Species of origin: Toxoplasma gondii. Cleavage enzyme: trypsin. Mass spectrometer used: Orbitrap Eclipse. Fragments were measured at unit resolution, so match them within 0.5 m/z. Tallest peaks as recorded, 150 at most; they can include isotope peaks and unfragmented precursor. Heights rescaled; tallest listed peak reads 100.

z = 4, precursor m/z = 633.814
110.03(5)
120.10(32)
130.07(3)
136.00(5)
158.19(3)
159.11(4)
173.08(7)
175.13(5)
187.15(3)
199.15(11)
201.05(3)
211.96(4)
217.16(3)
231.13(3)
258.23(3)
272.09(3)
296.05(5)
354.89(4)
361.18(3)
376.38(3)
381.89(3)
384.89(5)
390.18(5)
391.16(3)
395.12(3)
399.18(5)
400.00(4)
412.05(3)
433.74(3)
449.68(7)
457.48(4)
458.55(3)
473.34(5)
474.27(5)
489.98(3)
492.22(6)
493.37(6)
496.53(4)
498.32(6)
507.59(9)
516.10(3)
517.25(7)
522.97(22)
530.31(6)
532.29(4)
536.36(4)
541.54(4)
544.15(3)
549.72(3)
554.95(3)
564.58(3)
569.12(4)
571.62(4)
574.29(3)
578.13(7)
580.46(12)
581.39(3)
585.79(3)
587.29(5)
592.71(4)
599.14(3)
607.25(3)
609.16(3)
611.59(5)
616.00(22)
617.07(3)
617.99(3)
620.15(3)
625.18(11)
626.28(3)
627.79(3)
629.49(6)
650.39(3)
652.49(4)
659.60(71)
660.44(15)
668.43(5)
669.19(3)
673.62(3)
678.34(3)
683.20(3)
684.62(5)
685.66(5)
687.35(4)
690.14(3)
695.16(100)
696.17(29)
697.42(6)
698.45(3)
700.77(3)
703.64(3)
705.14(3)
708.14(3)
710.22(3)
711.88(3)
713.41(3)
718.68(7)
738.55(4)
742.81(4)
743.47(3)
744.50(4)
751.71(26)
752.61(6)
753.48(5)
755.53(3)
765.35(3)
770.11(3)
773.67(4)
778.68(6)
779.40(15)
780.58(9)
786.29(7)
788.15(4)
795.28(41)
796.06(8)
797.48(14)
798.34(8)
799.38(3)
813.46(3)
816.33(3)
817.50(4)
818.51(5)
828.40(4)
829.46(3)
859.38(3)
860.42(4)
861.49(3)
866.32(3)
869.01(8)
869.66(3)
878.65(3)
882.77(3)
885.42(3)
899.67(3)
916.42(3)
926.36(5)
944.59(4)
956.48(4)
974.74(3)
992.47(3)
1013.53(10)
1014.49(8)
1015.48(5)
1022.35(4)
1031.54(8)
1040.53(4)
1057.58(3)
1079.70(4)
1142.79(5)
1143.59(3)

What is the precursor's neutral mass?
2531.227 Da, found by subtracting 1.00728 from the m/z and multiplying the difference by 4.

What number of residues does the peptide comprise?
24 residues long.

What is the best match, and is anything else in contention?
ASHVDDATFSLASADAATRDELLR
Certainty: firm, 99%
Could also be: none

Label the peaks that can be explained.
695.16: y13^2; 659.60: y12^2; 795.28: y15^2; 120.10: F immonium; 751.71: y14^2; 522.97: y9^2; 616.00: y11^2; 779.40: b8-H2O; 797.48: b8; 580.46: y10^2; 625.18: b6; 1013.53: b10-H2O; 798.34: b8 isotope; 1031.54: b10; 1014.49: b10-H2O isotope; 175.13: y1; 110.03: H immonium; 296.05: b3; 159.11: b2; 395.12: b4; 626.28: b6 isotope

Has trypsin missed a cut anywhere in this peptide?
Count: 1. Location: after R19.

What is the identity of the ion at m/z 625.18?
m/z 625.18: b6, the first 6 residues (ASHVDD), charge 1+.

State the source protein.
Histone lysine methyltransferase, SET, putative (TGME49_292170, S8F0I2), residues 12 to 35.

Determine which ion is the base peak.
m/z: 695.16 | Ion: y13^2 | Description: the last 13 residues (ASADAATRDELLR), charge 2+